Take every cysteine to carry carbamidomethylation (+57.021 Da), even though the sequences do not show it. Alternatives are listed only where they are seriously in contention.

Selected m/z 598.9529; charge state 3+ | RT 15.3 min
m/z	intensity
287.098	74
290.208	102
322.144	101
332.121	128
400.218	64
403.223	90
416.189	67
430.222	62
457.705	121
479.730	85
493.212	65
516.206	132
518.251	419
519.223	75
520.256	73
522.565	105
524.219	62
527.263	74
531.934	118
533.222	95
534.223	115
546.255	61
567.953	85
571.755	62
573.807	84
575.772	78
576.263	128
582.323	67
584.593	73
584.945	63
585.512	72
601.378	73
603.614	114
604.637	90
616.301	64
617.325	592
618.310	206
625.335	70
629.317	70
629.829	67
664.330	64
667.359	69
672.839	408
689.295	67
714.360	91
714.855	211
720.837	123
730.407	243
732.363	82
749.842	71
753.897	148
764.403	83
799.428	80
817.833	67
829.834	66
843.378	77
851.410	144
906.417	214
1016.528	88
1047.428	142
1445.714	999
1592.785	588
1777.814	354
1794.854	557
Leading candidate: DSFTSDKNTS(-h2o)LVDDIR (moderate) or DSFTSDKNT(-h2o)SLVDDIR (very weak)
Protein: Cell division protein FtsA (Amuc_1101, B2UR42)
Measured neutral mass: 1793.837 Da
Peak annotations (first sequence):
| m/z | ion |
|---|---|
| 1445.714 | y13 |
| 617.325 | y5 |
| 1592.785 | y14 |
| 1794.854 | parent |
| 518.251 | y4 |
| 672.839 | y12²⁺ |
| 730.407 | y6 |
| 714.855 | y13-NH3²⁺ |
| 1047.428 | b10-H2O |
| 332.121 | b3-H2O |
| 533.222 | b10²⁺ |
| 714.360 | y13-H2O²⁺ |
| 403.223 | y3 |
| 799.428 | y7 |
| 629.317 | y11²⁺ |
| 664.330 | y12-NH3²⁺ |
| 400.218 | y7²⁺ |
| 524.219 | b10-H2O²⁺ |

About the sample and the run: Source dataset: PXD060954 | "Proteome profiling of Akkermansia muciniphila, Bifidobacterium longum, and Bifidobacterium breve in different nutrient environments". The specimen is from Akkermansia muciniphila ATCC BAA-835. The protein sample was treated with trypsin for digestion. Mass spectrometer used: timsTOF Pro.